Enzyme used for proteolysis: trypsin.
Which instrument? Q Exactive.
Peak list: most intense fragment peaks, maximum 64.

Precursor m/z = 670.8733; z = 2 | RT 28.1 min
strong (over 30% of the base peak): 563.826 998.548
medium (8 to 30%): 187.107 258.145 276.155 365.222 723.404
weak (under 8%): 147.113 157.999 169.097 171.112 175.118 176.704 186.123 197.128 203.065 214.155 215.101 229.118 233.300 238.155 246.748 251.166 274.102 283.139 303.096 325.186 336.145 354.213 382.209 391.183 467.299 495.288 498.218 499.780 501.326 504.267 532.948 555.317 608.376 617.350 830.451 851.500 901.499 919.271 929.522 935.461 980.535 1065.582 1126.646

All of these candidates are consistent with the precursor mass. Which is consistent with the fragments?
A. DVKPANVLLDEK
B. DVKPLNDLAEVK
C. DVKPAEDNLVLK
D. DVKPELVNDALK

(A)
Matched b and y ions by option: 13 for A, 7 for B, 8 for C and 7 for D.

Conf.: very high, 99%
Assigned peaks:
y1 147.113
y2 276.155
y3 391.183
y4 504.267
y5 617.350
y7 830.451
y8 901.499
y9 998.548
y9++ 499.780
y10 1126.646
y10++ 563.826
b2 215.101
b10 1065.582
y2-H2O 258.145
y9-H2O 980.535
y10-NH3++ 555.317
b3-H2O 325.186
a2 187.107
internal PA 169.097
internal LD 229.118
internal PAN 283.139
internal PANV 382.209
internal PANVL 495.288
internal PANVLL 608.376